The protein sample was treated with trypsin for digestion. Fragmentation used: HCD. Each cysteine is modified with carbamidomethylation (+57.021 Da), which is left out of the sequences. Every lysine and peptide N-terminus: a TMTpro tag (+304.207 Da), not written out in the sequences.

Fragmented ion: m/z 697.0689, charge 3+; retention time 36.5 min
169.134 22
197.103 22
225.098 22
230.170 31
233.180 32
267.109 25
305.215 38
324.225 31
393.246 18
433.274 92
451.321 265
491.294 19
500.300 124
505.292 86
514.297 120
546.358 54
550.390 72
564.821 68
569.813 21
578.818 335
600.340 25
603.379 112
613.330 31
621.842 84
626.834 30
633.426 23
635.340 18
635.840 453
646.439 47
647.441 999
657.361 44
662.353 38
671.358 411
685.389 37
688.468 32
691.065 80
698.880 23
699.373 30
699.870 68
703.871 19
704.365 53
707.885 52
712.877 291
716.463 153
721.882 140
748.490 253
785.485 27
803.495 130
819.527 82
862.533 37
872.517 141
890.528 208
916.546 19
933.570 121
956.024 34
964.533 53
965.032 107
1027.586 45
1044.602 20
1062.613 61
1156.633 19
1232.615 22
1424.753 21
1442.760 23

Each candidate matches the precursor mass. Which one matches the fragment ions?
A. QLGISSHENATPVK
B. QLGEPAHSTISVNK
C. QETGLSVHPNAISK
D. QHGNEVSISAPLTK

A. The b and y ion matches total 23 for A, 5 for B, 5 for C and 4 for D.

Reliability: 0.99
Fragment matches: {"int SH-CO": 197.103, "int SH": 225.098, "int HE": 267.109, "whole tag": 305.215, "y3 2+": 324.225, "b1": 433.274, "y1": 451.321, "b7-H2O 2+": 505.292, "b7 2+": 514.297, "b2": 546.358, "y2": 550.390, "b8-H2O 2+": 569.813, "b8 2+": 578.818, "y8 2+": 600.340, "b3": 603.379, "b9-H2O 2+": 626.834, "y9-NH3 2+": 635.340, "b9 2+": 635.840, "y3": 647.441, "b10-H2O 2+": 662.353, "b10 2+": 671.358, "a4": 688.468, "precursor-H2O 3+": 691.065, "b11-H2O 2+": 712.877, "b4": 716.463, "b11 2+": 721.882, "y4": 748.490, "b5-H2O": 785.485, "b5": 803.495, "y5": 819.527, "a6": 862.533, "b6-H2O": 872.517, "b6": 890.528, "y6-NH3": 916.546, "y6": 933.570, "b7": 1027.586, "y7-H2O": 1044.602, "y7": 1062.613, "b8": 1156.633, "b11-H2O": 1424.753, "b11": 1442.760}